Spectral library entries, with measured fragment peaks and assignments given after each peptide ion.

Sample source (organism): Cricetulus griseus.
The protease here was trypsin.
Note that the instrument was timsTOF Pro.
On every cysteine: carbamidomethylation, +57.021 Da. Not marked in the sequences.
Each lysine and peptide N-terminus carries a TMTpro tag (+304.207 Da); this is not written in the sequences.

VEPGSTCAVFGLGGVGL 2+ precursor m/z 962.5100
120.08 <33> (immonium F), 141.09 <3>, 143.12 <17>, 145.08 <4>, 155.10 <12>,
157.10 <6> (GV internal), 159.09 <5>, 171.10 <14>, 189.12 <10> (y2), 197.17 <3>,
253.24 <18>, 255.25 <26>, 257.25 <27>, 261.27 <23>, 263.27 <28>,
265.28 <28>, 271.15 <6>, 305.22 <7>, 371.23 <3>, 404.26 <6>,
437.25 <4>, 463.75 <7>, 473.27 <4>, 503.30 <5>, 509.25 <6>,
531.33 <3>, 533.32 <24> (b2), 553.29 <4>, 572.34 <4> (y7), 602.81 <4>,
673.29 <4>, 687.38 <6>, 719.40 <17> (y8), 761.90 <3>, 762.40 <7>,
774.43 <10> (b5), 790.41 <4>, 809.91 <5>, 820.37 <3>, 857.47 <6> (b6-H2O),
875.48 <9> (b6), 923.53 <9>, 946.54 <4>, 954.50 <4>, 991.47 <5>,
1015.53 <45>, 1035.51 <13> (b7), 1088.53 <7> (b8-H2O), 1106.55 <65> (b8), 1187.60 <4> (b9-H2O),
1205.61 <100> (b9), 1232.65 <3>, 1249.64 <3>, 1260.65 <3>, 1317.71 <11>,
1352.68 <31> (b10), 1382.71 <3>, 1409.72 <51> (b11), 1439.82 <4>, 1636.85 <7> (b14),
1689.91 <9>, 1717.89 <10> (b15-H2O), 1905.99 <14>, 1923.00 <4>
Estimated probability: 0.99